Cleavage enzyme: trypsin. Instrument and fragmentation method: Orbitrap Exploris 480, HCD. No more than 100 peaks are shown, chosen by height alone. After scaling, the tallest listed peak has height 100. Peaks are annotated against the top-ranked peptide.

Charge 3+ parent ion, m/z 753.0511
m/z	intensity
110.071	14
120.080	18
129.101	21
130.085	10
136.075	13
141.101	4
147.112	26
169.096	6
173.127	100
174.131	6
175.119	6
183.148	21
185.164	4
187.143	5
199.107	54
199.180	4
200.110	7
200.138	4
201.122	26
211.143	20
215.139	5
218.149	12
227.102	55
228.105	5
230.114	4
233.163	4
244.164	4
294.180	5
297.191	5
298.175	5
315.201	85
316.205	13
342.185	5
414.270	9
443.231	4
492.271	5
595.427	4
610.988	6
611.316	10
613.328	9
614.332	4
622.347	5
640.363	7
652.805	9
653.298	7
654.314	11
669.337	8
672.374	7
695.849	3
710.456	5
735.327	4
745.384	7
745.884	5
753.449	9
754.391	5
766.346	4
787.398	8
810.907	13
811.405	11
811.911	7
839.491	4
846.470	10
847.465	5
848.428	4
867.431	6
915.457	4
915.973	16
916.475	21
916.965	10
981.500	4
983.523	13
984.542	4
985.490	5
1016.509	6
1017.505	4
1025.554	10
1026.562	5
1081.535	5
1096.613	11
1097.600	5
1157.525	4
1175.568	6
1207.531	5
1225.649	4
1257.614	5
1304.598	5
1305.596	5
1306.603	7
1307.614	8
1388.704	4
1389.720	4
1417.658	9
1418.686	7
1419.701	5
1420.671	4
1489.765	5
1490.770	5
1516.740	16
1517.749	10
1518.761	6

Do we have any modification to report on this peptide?
No modification to report.

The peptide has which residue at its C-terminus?
K (lysine).

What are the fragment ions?
y1 +K 147.11; y2 +A 218.15; y3 +P 315.20; y4 +V 414.27; y8 846.47; y9 +H 983.52; y9++ 492.27; y10 +L 1096.61; y11 +E 1225.65; y11++ 613.33; y12 +Y 1388.70; y13 +T 1489.77; y13++ 745.38; y14++ +M 810.91; y16++ +PL 915.97; b2 +SL 201.12; b3 +P 298.18; y1-H2O 129.10; y1-NH3 130.09; y2-H2O 200.14; y3-H2O 297.19; a2 173.13; int PA-CO 141.10; int PA 169.10; int LP-CO 183.15; int PE-CO 199.11; int LP 211.14; int PE 227.10; int PLM 342.19; int PLMT 443.23; immonium H 110.07; immonium F 120.08; immonium Y 136.08; a2 M+1 174.13; int PE-CO M+1 200.11; int PE M+1 228.11; y3 M+1 316.21; y13++ M+1 745.88; y14++ M+1 811.41; y14++ M+2 811.91; y16++ M+1 916.48; y13 M+1 1490.77

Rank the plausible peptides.
SLPEPLMTYELHGDFIVPAK [near certain]

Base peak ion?
m/z 173.127, ion a2, the first 2 residues (SL), charge 1+, minus CO.

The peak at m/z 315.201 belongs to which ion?
m/z 315.201 is identified as y3, representing the last 3 residues (PAK), charge 1+.